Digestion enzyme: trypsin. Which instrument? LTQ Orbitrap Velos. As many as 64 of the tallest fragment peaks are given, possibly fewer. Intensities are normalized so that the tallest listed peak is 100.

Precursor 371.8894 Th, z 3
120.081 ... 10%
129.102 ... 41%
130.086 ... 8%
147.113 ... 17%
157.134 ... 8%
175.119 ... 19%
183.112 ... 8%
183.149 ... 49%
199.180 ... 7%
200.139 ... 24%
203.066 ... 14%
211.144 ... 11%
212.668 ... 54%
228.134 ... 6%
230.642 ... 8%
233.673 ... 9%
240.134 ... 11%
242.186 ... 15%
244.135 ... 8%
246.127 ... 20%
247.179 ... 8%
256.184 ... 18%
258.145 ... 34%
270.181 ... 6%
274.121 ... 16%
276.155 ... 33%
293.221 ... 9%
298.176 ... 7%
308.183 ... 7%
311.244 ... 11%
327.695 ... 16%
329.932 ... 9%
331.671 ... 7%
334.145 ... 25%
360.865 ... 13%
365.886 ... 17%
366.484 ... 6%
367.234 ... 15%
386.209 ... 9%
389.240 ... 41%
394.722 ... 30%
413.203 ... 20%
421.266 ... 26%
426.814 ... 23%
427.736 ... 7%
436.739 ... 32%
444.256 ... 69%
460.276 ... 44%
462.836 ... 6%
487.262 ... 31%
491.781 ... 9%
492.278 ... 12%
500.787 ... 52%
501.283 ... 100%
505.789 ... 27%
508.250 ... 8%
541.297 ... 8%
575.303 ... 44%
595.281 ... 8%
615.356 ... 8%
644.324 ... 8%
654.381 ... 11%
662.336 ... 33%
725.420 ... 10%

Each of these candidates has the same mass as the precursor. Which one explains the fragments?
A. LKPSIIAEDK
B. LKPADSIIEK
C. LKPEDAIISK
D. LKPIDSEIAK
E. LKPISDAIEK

(E)
The counts of b and y ions that match are 6 for A, 7 for B, 4 for C, 10 for D and 15 for E.

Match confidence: 99%
Peak labels:
129.10,y1-H2O
130.09,y1-NH3
147.11,y1
230.64,y4++
242.19,b2
258.15,y2-H2O
270.18,b5++
276.16,y2
298.18,internal-PIS
311.24,a3
327.70,b6++
331.67,y6++
365.89,prec-H2O+++
389.24,y3
413.20,internal-PISD
427.74,y8-H2O++
436.74,y8++
460.28,y4
491.78,y9-H2O++
492.28,y9-NH3++
500.79,y9++
575.30,y5
644.32,y6-H2O
654.38,b6
662.34,y6
725.42,b7